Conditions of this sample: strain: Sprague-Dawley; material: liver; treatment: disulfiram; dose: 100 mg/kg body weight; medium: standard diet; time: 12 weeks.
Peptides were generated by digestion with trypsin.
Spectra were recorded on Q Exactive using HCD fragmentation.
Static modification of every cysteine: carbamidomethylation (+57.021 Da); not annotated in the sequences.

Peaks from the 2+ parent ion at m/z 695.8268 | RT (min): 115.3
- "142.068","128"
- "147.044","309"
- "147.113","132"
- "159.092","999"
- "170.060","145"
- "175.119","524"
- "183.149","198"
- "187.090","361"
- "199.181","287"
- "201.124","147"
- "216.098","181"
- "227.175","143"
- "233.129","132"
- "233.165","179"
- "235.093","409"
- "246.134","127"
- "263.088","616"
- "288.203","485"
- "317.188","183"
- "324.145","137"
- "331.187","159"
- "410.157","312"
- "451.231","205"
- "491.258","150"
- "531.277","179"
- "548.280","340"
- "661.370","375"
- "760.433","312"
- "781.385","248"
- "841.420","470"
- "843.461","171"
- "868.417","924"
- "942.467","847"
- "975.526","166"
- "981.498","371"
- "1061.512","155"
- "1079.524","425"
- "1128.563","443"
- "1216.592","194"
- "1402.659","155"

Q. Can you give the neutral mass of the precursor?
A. 1389.639 Da = 2 × (m/z − 1.00728).

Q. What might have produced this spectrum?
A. MMFLSSATAFQ[Deamidated]R
Confidence: 98%

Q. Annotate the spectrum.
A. [(175.119, "y1"), (235.093, "a2"), (263.088, "b2"), (410.157, "b3"), (451.231, "y3"), (491.258, "y9++"), (781.385, "y7"), (868.417, "y8"), (981.498, "y9"), (1128.563, "y10")]

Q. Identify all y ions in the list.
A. y1, y3, y7, y8, y9 and y10.

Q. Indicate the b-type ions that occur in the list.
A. b2 and b3.

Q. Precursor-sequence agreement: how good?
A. The deviation from the calculated m/z of 695.8283 is -2.2 ppm.

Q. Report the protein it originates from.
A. Microsomal glutathione S-transferase 1 (Mgst1, P08011), residues 27 to 38.